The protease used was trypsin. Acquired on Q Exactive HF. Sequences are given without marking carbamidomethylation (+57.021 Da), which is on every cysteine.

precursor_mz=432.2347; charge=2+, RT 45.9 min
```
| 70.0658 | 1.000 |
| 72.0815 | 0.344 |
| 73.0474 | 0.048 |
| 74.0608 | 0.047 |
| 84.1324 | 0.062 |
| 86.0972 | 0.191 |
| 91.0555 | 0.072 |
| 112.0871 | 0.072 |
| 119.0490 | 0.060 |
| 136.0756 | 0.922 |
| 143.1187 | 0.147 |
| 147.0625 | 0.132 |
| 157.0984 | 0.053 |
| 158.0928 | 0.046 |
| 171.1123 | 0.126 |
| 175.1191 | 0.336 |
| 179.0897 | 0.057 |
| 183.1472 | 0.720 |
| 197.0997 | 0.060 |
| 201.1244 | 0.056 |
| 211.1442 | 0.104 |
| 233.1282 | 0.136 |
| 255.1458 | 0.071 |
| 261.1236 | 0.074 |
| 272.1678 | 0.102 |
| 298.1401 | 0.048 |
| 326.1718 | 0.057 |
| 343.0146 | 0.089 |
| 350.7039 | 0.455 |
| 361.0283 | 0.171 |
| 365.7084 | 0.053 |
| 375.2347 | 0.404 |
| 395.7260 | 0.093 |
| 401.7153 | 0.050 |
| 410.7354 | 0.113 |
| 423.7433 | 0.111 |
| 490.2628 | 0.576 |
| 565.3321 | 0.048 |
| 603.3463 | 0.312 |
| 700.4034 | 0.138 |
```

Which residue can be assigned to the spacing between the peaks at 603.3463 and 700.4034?
A gap of 97.0571 fits proline (P), residue mass 97.0528.

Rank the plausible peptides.
YPIDSIR
Chance of being right: 99%

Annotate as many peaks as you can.
70.0658 = P immonium, 86.0972 = L/I immonium, 112.0871 = R-NH3 immonium, 136.0756 = Y immonium, 158.0928 = y1-NH3, 175.1191 = y1, 201.1244 = int SI, 211.1442 = int PI, 233.1282 = a2, 261.1236 = b2, 326.1718 = int PID, 350.7039 = y6²⁺, 375.2347 = y3, 490.2628 = y4, 603.3463 = y5, 700.4034 = y6

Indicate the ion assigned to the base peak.
The ion P immonium accounts for m/z 70.0658: the immonium ion of proline.